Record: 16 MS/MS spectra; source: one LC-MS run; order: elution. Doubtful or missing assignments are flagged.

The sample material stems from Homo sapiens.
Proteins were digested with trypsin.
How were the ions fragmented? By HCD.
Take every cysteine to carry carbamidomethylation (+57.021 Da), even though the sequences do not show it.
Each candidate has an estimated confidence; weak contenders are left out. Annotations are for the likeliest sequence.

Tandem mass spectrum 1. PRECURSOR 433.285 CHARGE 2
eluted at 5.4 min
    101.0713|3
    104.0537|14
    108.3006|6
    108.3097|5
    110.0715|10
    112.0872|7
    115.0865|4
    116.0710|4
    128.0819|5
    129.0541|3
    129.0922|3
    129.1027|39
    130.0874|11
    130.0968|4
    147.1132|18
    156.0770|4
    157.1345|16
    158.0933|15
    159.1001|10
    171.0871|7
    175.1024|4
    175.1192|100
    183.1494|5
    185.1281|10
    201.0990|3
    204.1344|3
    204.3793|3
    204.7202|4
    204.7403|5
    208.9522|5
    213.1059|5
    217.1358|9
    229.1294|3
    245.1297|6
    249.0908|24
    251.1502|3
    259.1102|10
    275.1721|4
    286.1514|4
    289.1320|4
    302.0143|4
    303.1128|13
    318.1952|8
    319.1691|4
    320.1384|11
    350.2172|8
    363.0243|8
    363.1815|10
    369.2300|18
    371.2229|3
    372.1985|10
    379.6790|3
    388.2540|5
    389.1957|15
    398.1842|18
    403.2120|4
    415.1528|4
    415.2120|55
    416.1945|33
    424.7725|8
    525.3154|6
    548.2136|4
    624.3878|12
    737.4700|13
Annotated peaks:
- 147.1132: y1
- 275.1721: y2
- 388.2540: y3
- 525.3154: y4
- 624.3878: y5
- 737.4700: y6
- 129.1027: y1-H2O
- 130.0874: y1-NH3
- 424.7725: parent-NH3²⁺
- 101.0713: immonium Q
- 110.0715: immonium H
Potential peptides:
#1 KLVHLQK - 95%
Matched intensity: 19%
Precursor neutral mass: 864.555 Da
Order taken from the database: none

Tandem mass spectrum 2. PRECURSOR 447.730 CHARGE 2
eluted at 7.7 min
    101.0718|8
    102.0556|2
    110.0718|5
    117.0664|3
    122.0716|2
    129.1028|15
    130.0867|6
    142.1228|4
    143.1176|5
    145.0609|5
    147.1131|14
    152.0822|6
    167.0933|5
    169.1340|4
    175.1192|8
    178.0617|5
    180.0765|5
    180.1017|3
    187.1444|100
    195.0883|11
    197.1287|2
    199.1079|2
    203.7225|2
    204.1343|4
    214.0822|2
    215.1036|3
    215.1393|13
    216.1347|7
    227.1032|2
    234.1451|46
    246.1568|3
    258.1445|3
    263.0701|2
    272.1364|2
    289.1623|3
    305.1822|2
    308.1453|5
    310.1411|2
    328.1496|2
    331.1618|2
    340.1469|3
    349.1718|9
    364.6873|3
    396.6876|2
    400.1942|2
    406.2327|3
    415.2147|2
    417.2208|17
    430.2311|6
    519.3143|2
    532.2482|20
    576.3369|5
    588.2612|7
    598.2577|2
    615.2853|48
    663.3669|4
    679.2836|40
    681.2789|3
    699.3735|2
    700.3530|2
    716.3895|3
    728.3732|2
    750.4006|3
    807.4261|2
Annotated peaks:
- 147.1131: y1
- 204.1343: y2
- 305.1822: y3
- 406.2327: y4
- 519.3143: y5
- 576.3369: y6
- 663.3669: y7
- 750.4006: y8
- 807.4261: y9
- 145.0609: b2
- 129.1028: y1-H2O
- 130.0867: y1-NH3
- 214.0822: b3-H2O
- 117.0664: a2
Potential peptides:
#1 SGSSGLTTGK - 90%
Matched intensity: 14%
Protein match: MICOS complex subunit MIC60 (IMMT, Q16891)
Precursor neutral mass: 893.445 Da
Order taken from the database: none

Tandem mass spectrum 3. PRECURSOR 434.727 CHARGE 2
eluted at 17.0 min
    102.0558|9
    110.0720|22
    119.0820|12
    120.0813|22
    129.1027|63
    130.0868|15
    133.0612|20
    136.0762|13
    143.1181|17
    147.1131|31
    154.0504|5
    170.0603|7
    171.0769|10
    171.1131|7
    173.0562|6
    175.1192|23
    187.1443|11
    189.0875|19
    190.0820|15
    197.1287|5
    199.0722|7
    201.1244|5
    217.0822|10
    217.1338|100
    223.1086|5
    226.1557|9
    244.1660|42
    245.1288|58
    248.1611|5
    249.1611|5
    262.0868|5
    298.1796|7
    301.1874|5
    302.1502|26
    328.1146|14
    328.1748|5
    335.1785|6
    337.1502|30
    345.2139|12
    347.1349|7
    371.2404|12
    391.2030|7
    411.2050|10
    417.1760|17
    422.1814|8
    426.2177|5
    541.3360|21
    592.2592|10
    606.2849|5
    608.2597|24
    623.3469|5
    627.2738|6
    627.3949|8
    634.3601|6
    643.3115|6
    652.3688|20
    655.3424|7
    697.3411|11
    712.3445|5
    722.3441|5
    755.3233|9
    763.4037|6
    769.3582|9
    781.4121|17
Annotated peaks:
- 147.1131: y1
- 244.1660: y2
- 345.2139: y3
- 541.3360: y5
- 652.3688: y6
- 781.4121: y7
- 217.0822: b2
- 328.1146: b3
- 722.3441: b7
- 129.1027: y1-H2O
- 130.0868: y1-NH3
- 226.1557: y2-H2O
- 634.3601: y6-H2O
- 763.4037: y7-H2O
- 199.0722: b2-H2O
- 189.0875: a2
- 102.0558: immonium E
Potential peptides:
#1 SEE[Dehydrated]PVTPK - 90%
Matched intensity: 33%
Protein match: Titin (TTN, Q8WZ42)
Precursor neutral mass: 867.439 Da
Order taken from the database: P4-V5

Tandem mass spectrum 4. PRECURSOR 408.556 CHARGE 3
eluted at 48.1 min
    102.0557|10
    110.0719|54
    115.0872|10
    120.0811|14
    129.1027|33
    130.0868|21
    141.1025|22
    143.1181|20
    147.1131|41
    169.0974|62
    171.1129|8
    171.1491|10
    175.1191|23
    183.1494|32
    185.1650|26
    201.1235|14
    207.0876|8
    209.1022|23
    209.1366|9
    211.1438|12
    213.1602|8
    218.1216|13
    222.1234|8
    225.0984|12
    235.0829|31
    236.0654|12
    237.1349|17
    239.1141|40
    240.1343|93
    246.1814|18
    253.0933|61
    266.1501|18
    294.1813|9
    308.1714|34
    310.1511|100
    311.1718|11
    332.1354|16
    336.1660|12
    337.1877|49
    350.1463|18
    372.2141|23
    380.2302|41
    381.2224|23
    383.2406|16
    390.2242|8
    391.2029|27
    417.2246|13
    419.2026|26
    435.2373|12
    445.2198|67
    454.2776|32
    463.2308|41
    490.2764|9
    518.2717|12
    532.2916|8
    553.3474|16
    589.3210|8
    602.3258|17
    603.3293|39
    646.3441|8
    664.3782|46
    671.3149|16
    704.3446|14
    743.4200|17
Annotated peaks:
- 147.1131: y1
- 246.1814: y2
- 383.2406: y3
- 454.2776: y4
- 553.3474: y5
- 664.3782: y6
- 381.2224: y7²⁺
- 253.0933: b2
- 350.1463: b3
- 463.2308: b4
- 671.3149: b6
- 129.1027: y1-H2O
- 130.0868: y1-NH3
- 743.4200: y7-H2O
- 372.2141: y7-H2O²⁺
- 235.0829: b2-H2O
- 332.1354: b3-H2O
- 445.2198: b4-H2O
- 225.0984: a2
- 435.2373: a4
- 308.1714: int. VAH
- 419.2026: int. E[Dehydrated]VAH
- 110.0719: immonium H
Potential peptides:
#1 DHPLPE[Dehydrated]VAHVK - 90%
Matched intensity: 43%
Protein match: Cytochrome c oxidase subunit 4 isoform 1, mitochondrial (COX4I1, P13073)
Precursor neutral mass: 1222.646 Da
Order taken from the database: D1-H2

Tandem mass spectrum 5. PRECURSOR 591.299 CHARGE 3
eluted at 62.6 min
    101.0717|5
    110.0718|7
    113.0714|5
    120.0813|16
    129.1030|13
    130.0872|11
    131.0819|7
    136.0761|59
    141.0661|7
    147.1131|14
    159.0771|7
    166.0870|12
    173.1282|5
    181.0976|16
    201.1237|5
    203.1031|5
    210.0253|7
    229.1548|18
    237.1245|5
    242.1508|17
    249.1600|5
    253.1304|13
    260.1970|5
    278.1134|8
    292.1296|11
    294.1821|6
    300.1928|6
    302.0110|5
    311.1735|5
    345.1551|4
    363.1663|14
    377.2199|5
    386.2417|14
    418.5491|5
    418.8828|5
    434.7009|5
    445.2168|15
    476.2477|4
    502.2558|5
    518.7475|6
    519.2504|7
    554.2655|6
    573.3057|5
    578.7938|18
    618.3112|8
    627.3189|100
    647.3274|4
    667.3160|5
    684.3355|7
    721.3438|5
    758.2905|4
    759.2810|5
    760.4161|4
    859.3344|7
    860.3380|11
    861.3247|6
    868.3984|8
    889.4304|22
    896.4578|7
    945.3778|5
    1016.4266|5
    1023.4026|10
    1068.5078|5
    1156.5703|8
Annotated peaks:
- 147.1131: y1
- 386.2417: y4
- 896.4578: y9
- 1156.5703: y11
- 578.7938: y11²⁺
- 627.3189: y12²⁺
- 684.3355: y13²⁺
- 242.1508: b3
- 519.2504: b5
- 129.1030: y1-H2O
- 130.0872: y1-NH3
- 201.1237: y2-NH3
- 618.3112: y12-H2O²⁺
- 101.0717: a2
- 131.0819: int. SA-CO
- 141.0661: int. SA-H2O
- 159.0771: int. SA
- 278.1134: int. YN
- 110.0718: immonium H
- 136.0761: immonium Y
Potential peptides:
#1 AGLYNPPYSAQSHPAAK - 90%
Matched intensity: 50%
Protein match: Sorbin and SH3 domain-containing protein 2 (SORBS2, O94875)
Precursor neutral mass: 1770.875 Da
Order taken from the database: A1-L3, P7-Y8, S9-H13, P14-A16

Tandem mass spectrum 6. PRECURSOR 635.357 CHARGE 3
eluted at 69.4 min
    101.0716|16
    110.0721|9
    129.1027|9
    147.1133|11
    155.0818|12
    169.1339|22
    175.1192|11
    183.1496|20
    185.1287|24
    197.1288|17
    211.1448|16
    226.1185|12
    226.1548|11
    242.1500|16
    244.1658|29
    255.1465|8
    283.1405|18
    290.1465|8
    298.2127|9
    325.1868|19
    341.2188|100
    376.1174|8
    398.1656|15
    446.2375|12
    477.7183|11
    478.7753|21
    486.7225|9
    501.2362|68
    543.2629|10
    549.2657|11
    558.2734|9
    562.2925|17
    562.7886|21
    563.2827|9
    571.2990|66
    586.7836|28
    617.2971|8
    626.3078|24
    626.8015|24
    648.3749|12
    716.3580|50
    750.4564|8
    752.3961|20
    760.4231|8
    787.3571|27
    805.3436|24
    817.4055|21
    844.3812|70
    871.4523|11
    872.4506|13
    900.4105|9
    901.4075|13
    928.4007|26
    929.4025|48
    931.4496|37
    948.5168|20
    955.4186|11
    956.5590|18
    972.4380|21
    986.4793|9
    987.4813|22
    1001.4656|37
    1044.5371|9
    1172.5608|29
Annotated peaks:
- 760.4231: y7
- 478.7753: y9²⁺
- 752.3961: b8
- 948.5168: b10
- 283.1405: b4-H2O
- 101.0716: immonium Q
Potential peptides:
#1 ASAAPKPEPVPVQKPTVTS - 50%
Precursor neutral mass: 1903.049 Da

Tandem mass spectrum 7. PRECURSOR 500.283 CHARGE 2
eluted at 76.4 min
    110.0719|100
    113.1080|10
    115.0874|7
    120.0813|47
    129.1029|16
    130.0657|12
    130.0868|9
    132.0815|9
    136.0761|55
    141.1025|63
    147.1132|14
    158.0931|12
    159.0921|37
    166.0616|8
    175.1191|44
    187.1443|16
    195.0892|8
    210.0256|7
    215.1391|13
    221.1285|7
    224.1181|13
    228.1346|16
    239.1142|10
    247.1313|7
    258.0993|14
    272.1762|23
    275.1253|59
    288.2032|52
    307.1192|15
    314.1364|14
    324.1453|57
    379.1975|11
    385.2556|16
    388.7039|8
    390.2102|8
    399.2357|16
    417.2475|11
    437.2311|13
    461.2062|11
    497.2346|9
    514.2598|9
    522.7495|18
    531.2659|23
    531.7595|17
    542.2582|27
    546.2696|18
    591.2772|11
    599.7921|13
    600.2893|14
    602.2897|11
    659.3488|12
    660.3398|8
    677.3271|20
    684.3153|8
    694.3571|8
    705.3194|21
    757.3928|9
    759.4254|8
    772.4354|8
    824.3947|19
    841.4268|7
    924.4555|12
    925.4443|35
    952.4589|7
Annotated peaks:
- 175.1191: y1
- 546.2696: y4
- 659.3488: y5
- 772.4354: y6
- 228.1346: b2
- 158.0931: y1-NH3
Potential peptides:
#1 QVLLQNER - 45%
#2 INLLAENGR - 20%
Precursor neutral mass: 998.551 Da

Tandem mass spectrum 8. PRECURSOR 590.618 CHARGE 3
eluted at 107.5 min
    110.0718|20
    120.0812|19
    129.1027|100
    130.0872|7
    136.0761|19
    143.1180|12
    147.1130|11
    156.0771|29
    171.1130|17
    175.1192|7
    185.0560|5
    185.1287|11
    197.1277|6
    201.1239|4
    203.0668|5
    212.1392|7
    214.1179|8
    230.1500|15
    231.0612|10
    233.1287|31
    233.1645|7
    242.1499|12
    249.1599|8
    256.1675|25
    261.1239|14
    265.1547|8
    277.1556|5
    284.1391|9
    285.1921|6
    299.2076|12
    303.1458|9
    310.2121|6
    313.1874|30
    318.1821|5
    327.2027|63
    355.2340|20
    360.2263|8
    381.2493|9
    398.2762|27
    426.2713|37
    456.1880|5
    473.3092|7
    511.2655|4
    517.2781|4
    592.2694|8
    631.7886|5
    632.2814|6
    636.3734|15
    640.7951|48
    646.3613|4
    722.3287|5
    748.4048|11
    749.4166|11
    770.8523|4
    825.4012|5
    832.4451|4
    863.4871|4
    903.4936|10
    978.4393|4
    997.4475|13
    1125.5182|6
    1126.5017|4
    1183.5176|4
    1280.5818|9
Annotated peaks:
- 156.0771: y1
- 303.1458: y2
- 517.2781: y4
- 825.4012: y7
- 997.4475: y9
- 592.2694: y10²⁺
- 1280.5818: y11
- 640.7951: y11²⁺
- 722.3287: y12²⁺
- 770.8523: y13²⁺
- 230.1500: b2
- 327.2027: b3
- 631.7886: y11-H2O²⁺
- 632.2814: y11-NH3²⁺
- 212.1392: b2-H2O
- 299.2076: a3
- 456.1880: int. PWGD
- 110.0718: immonium H
- 120.0812: immonium F
- 136.0761: immonium Y
Potential peptides:
#1 TKPYPWGDGNHTLFH - 99%
Matched intensity: 35%
Protein match: Cytochrome c oxidase subunit 6A2, mitochondrial (COX6A2, Q02221)
Precursor neutral mass: 1768.832 Da
Order taken from the database: T1-K2, G7-D8, G9-H11, T12-L13

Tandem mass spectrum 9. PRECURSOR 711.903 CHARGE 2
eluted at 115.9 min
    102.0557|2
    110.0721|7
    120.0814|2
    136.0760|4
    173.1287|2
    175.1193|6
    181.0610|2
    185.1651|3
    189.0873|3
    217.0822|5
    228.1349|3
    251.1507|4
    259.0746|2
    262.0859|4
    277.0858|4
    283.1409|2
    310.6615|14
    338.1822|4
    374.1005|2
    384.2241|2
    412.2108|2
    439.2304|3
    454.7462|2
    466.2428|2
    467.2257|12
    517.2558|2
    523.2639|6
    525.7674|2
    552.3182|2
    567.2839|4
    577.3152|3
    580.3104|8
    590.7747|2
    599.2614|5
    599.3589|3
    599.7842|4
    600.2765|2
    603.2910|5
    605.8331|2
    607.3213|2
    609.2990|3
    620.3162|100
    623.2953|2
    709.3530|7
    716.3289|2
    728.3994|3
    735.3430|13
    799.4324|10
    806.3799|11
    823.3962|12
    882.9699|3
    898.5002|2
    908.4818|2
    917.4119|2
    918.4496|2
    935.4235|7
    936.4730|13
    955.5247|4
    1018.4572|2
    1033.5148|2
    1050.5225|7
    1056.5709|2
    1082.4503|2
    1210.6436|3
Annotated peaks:
- 175.1193: y1
- 728.3994: y6
- 799.4324: y7
- 898.5002: y8
- 955.5247: y9
- 1056.5709: y10
- 577.3152: y11²⁺
- 1210.6436: y12
- 185.1651: a2
- 102.0557: immonium E
Potential peptides:
#1 VLGPTGVAEPVEVR - 90%
Matched intensity: 10%
Protein match: Filamin-C (FLNC, Q14315)
Precursor neutral mass: 1421.791 Da
Order taken from the database: V1-L2, E9-V13

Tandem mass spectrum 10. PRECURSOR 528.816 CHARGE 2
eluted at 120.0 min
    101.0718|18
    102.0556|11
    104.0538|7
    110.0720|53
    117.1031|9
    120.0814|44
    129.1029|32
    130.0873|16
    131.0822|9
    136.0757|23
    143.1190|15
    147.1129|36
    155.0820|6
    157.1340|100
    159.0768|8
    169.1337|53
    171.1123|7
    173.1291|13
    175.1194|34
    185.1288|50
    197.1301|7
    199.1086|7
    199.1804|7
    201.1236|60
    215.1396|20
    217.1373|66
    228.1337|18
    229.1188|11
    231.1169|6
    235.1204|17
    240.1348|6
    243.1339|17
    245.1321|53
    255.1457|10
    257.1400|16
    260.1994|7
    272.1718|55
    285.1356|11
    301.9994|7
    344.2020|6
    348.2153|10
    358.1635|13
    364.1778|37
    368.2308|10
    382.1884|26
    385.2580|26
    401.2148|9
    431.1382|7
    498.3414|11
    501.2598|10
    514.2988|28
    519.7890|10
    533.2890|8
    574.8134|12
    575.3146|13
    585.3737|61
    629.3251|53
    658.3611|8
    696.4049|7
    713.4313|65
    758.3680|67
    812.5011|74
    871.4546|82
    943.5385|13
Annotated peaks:
- 175.1194: y1
- 385.2580: y3
- 498.3414: y4
- 585.3737: y5
- 713.4313: y6
- 812.5011: y7
- 943.5385: y8
- 245.1321: b2
- 344.2020: b3
- 368.2308: y3-NH3
- 696.4049: y6-NH3
- 348.2153: y6-H2O²⁺
- 217.1373: a2
- 101.0718: immonium Q
- 104.0538: immonium M
Potential peptides:
#1 LMVQSLPIR - 98%
Matched intensity: 29%
Protein match: Myopalladin (MYPN, Q86TC9)
Precursor neutral mass: 1055.617 Da
Order taken from the database: P7-I8

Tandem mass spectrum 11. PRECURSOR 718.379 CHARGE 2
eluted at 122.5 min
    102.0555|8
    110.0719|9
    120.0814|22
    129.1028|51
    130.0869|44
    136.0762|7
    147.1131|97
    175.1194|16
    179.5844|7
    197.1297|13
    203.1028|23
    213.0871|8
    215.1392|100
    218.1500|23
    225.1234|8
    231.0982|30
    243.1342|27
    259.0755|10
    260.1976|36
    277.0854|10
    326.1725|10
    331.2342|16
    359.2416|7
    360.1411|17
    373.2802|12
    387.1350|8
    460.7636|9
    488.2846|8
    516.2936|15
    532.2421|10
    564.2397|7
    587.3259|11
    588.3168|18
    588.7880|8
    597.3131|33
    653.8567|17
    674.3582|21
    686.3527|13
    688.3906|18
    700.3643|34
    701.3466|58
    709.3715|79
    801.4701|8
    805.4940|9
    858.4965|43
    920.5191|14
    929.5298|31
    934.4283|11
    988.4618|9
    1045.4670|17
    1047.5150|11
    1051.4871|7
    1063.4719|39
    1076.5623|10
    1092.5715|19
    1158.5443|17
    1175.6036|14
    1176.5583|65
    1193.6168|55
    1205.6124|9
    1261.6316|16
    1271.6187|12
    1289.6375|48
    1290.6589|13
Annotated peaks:
- 147.1131: y1
- 260.1976: y2
- 373.2802: y3
- 805.4940: y6
- 920.5191: y7
- 460.7636: y7²⁺
- 1092.5715: y9
- 1193.6168: y10
- 597.3131: y10²⁺
- 653.8567: y11²⁺
- 243.1342: b2
- 934.4283: b8
- 1063.4719: b9
- 532.2421: b9²⁺
- 1176.5583: b10
- 1289.6375: b11
- 129.1028: y1-H2O
- 130.0869: y1-NH3
- 1175.6036: y10-H2O
- 225.1234: b2-H2O
- 326.1725: b3-H2O
- 1045.4670: b9-H2O
- 1158.5443: b10-H2O
- 1271.6187: b11-H2O
- 102.0555: a1
- 215.1392: a2
- 709.3715: parent-H2O²⁺
- 120.0814: immonium F
Potential peptides:
#1 EITGDDRFELIK - 99%
Matched intensity: 61%
Protein match: Titin (TTN, Q8WZ42)
Precursor neutral mass: 1434.743 Da
Order taken from the database: G4-D5, R7-F8

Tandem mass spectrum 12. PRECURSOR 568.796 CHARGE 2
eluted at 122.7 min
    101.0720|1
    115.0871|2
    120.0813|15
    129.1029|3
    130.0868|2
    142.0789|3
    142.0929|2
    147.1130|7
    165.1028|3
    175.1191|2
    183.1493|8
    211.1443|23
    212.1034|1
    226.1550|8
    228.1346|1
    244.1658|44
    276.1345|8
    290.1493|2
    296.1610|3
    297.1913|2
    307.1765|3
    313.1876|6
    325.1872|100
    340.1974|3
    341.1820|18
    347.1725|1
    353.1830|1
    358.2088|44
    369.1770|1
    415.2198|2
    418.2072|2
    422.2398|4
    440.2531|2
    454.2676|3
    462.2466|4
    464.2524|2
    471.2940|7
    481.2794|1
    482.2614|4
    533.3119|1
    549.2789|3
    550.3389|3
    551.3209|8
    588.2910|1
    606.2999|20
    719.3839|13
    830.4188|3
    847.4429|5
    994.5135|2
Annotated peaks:
- 175.1191: y1
- 462.2466: y3
- 549.2789: y4
- 606.2999: y5
- 719.3839: y6
- 847.4429: y7
- 994.5135: y8
- 290.1493: b3
- 418.2072: b4
- 588.2910: y5-H2O
- 830.4188: y7-NH3
- 415.2198: y7-H2O²⁺
- 115.0871: a2
- 101.0720: immonium Q
- 120.0813: immonium F
Potential peptides:
#1 AAFQLGSPW[Trp->Kynurenin]R - 90%
Matched intensity: 19%
Protein match: Aldehyde dehydrogenase, mitochondrial (ALDH2, P05091)
Precursor neutral mass: 1135.577 Da
Order taken from the database: P8-W9

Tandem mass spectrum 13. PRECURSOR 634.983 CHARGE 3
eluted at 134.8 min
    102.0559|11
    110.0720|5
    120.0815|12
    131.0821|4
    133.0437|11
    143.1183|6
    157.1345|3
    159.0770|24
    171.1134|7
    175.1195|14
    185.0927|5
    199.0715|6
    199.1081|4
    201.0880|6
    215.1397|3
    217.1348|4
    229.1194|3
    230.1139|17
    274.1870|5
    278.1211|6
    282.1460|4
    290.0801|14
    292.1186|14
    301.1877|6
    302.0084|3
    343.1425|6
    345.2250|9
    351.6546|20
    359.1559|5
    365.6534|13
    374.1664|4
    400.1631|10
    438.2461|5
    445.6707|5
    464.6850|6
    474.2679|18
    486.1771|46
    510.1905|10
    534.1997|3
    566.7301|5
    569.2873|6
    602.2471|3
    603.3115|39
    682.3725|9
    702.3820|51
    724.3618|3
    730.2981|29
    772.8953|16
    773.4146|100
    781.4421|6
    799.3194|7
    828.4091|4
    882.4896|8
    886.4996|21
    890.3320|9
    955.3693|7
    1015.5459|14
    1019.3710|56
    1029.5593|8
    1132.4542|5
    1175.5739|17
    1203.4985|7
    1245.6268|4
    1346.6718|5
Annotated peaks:
- 301.1877: y3
- 438.2461: y4
- 569.2873: y5
- 682.3725: y6
- 781.4421: y7
- 882.4896: y8
- 1029.5593: y9
- 1245.6268: y11
- 1346.6718: y12
- 724.3618: y13²⁺
- 772.8953: y14²⁺
- 159.0770: b2
- 230.1139: b3
- 359.1559: b4
- 828.4091: y15-H2O²⁺
- 131.0821: a2
- 102.0559: immonium E
- 110.0720: immonium H
- 120.0815: immonium F
Potential peptides:
#1 TGAEPTTSEFTVLMHGPK - 99%
Matched intensity: 20%
Protein match: Sarcalumenin (SRL, Q86TD4)
Precursor neutral mass: 1901.927 Da
Order taken from the database: T1-G2, S8-E9, G16-K18

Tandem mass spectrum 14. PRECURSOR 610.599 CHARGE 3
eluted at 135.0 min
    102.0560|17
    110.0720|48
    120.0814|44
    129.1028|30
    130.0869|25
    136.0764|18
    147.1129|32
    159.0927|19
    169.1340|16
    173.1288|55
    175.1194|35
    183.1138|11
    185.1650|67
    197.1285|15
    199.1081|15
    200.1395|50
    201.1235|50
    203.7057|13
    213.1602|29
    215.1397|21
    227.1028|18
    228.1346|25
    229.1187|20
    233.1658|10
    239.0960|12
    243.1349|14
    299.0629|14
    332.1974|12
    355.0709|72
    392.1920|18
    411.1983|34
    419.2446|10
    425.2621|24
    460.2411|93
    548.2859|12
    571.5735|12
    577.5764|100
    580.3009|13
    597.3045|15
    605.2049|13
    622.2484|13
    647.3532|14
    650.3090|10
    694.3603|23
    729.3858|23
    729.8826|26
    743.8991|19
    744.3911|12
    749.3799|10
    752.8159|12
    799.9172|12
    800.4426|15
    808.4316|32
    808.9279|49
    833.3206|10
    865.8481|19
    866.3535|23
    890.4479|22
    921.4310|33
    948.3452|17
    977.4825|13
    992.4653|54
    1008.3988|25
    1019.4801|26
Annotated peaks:
- 147.1129: y1
- 460.2411: y4
- 597.3045: y5
- 392.1920: y6²⁺
- 752.8159: y11²⁺
- 865.8481: y13²⁺
- 577.5764: y13³⁺
- 197.1285: b2
- 129.1028: y1-H2O
- 130.0869: y1-NH3
- 833.3206: b13-H2O²⁺
- 169.1340: a2
- 102.0560: immonium E
- 110.0720: immonium H
- 159.0927: immonium W
- 866.3535: y13²⁺ 13C
Potential peptides:
#1 VPEW[Dioxidation]CLDDWHPSEK - 65%
#2 VPEWCLDDW[Dioxidation]HPSEK - 20%
Protein match: NADH dehydrogenase [ubiquinone] 1 beta subcomplex subunit 9 (NDUFB9, Q9Y6M9)
Precursor neutral mass: 1828.775 Da

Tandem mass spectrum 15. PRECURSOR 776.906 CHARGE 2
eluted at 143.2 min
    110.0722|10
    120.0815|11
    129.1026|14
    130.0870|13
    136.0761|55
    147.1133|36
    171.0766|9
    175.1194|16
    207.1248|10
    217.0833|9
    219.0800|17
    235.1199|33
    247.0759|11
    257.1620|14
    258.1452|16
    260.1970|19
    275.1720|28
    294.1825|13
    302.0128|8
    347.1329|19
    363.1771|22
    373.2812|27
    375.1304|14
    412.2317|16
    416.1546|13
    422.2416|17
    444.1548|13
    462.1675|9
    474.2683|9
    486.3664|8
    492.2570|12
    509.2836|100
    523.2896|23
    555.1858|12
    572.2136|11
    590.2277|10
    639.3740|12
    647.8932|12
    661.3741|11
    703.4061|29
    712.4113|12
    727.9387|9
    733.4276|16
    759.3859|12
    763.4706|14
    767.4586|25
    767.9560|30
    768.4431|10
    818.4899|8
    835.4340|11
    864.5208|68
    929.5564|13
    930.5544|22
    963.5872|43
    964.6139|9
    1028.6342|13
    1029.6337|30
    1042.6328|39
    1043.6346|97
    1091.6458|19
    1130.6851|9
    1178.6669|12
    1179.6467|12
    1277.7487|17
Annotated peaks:
- 147.1133: y1
- 260.1970: y2
- 373.2812: y3
- 486.3664: y4
- 763.4706: y6
- 864.5208: y7
- 963.5872: y8
- 1091.6458: y9
- 375.1304: b4
- 462.1675: b5
- 590.2277: b6
- 129.1026: y1-H2O
- 130.0870: y1-NH3
- 444.1548: b5-H2O
- 572.2136: b6-H2O
- 347.1329: a4
- 136.0761: immonium Y
Potential peptides:
#1 YD[Dehydrated]GGSQVTNYILLK - 85%
Matched intensity: 30%
Protein match: Titin (TTN, Q8WZ42)
Precursor neutral mass: 1551.797 Da
Order taken from the database: Y1-G4, N9-Y10

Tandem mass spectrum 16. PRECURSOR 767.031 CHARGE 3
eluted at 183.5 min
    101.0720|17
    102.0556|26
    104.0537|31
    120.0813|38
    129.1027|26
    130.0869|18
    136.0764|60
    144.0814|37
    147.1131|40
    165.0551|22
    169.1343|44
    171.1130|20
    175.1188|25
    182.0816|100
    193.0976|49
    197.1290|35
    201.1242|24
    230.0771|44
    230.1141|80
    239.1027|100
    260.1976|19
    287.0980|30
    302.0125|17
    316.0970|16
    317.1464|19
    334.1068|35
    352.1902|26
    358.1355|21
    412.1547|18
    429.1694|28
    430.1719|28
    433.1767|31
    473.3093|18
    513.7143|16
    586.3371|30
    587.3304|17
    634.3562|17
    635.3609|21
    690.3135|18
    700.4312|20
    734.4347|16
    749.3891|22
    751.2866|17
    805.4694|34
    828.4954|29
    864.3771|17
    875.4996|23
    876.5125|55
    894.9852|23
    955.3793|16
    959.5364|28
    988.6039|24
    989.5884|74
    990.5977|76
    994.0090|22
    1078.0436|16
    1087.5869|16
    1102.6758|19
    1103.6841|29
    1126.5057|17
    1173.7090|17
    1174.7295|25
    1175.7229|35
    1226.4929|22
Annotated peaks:
- 182.0816: y1
- 239.1027: y2
- 352.1902: y3
- 749.3891: y8
- 334.1068: b3
- 433.1767: b4
- 1126.5057: b9
- 316.0970: b3-H2O
- 101.0720: immonium Q
- 102.0556: immonium E
- 104.0537: immonium M
- 136.0764: immonium Y
Potential peptides:
#1 DSMVIQWHEPVNNGGSPVIGY - 90%
Matched intensity: 25%
Protein match: Titin (TTN, Q8WZ42)
Precursor neutral mass: 2298.071 Da
Order taken from the database: D1-M3, I5-E9, P10-N13, G14-V18